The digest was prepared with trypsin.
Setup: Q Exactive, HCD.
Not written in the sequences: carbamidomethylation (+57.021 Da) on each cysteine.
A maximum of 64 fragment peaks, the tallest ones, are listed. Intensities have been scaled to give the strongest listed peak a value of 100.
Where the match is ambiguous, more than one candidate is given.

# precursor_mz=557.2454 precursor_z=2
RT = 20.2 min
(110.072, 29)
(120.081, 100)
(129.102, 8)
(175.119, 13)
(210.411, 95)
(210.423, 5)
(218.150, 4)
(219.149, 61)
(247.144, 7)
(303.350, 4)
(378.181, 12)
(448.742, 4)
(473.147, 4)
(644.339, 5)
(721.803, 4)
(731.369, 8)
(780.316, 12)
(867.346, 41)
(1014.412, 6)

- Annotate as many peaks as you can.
  218.15 = y2+; 378.18 = y3+; 780.32 = y7+; 867.35 = y8+; 1014.41 = y9+; 247.14 = b2+; 129.10 = y1-H2O+; 219.15 = a2+; 120.08 = imm. F

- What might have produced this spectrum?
  VFSGCNACAK, probability 99%